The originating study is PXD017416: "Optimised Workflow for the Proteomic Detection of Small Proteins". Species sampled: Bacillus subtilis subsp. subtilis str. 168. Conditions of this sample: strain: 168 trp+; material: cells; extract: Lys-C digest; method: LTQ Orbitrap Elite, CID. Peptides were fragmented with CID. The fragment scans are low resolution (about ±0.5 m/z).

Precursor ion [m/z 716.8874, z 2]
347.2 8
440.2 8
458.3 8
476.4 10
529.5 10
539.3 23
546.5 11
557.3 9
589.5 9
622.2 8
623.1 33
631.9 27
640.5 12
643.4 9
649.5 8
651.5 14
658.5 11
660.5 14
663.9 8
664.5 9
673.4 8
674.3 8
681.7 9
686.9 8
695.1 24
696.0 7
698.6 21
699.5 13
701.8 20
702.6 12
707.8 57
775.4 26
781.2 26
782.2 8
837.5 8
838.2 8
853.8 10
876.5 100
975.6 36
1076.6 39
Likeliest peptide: LGWTVTDALESIK [almost certain, 99%]
Mods: none
Calculated mass: 1431.7609 Da
Share of listed intensity explained: 63%
Protein match: Uncharacterized metallophosphoesterase YunD (yunD, O32133)
Assignments:
  347.2 y(3)
  440.2 b(4)-H2O
  458.3 b(4)
  476.4 y(4)
  539.3 b(5)-H2O
  557.3 b(5)
  589.5 y(5)
  623.1 y(11)-H2O++
  631.9 y(11)++
  640.5 b(6)-H2O
  643.4 y(6)-NH3
  658.5 b(6)
  660.5 y(6)
  707.8 prec-H2O++
  775.4 y(7)
  876.5 y(8)
  975.6 y(9)
  1076.6 y(10)